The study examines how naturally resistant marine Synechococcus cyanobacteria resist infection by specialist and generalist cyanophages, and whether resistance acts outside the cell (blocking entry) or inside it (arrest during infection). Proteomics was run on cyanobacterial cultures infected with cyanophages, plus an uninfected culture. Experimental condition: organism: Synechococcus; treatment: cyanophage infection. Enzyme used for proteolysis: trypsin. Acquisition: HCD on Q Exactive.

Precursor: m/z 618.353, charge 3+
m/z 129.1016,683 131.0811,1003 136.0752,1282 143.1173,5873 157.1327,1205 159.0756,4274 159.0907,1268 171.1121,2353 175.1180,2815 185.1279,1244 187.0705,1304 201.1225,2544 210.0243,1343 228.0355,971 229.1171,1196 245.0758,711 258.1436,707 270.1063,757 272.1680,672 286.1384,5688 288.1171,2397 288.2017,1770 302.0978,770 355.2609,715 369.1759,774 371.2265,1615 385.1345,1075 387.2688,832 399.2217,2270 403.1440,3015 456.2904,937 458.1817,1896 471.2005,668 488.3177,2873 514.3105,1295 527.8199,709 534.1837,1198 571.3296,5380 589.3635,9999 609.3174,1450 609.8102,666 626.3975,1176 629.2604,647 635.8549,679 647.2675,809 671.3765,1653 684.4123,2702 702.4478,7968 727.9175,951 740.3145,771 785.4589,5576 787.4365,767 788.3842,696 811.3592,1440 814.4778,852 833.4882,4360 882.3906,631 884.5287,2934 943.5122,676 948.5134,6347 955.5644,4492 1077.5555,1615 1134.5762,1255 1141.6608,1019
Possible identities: {"GIDILAESVAVTLGPK[Carbamidomethyl]GR": "70%"}
What each peak is: 143.1173 a2; 171.1121 b2; 175.1180 y1; 258.1436 a3; 270.1063 int. AES-H2O; 286.1384 b3; 288.1171 int. AES; 371.2265 a4; 399.2217 b4; 514.3105 y4; 527.8199 y10++; 571.3296 y5; 635.8549 y12++; 671.3765 y13++; 684.4123 y6; 727.9175 y14++; 785.4589 y7; 884.5287 y8; 955.5644 y9; 1141.6608 y11